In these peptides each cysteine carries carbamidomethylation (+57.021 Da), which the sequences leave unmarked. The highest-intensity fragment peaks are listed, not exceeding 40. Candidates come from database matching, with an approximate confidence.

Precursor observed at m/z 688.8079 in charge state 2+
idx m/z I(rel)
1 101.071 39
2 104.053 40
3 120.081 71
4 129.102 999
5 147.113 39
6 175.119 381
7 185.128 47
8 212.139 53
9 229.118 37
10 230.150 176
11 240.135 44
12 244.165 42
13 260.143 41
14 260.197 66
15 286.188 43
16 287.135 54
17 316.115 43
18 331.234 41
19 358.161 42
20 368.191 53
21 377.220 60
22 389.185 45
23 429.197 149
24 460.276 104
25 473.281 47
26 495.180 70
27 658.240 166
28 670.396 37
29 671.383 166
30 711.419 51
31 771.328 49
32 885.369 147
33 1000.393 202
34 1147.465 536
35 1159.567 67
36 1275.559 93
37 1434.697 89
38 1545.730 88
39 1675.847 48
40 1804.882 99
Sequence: TKFDNLYCCR - 99%
PTMs: only the fixed ones; Elemental formula: C58H89N17O18S2; Theoretical neutral mass: 1375.6013 Da; Error: -0.0 ppm; Share of listed intensity explained: 43%; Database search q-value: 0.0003; From protein: Adenosylhomocysteinase (NEMVEDRAFT_v1g192745, A7SRK8); Position in protein: 234-243; Taxon: Nematostella vectensis; Observed mass: 1375.601 Da; Stretches of unproven order: none
Peak assignments: 1147.465 is y8, 175.119 is y1, 1000.393 is y7, 230.150 is b2, 658.240 is y4, 885.369 is y6, 1275.559 is y9, 120.081 is imm. F, 495.180 is y3, 377.220 is b3, 212.139 is b2-H2O, 771.328 is y5

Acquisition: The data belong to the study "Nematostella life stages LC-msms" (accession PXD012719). Sampled organism(s): Nematostella vectensis. Protein cleavage by trypsin. Recorded on Q Exactive. These are deconvoluted peaks, so an ion of higher charge, the precursor included, can appear at its 1+ m/z.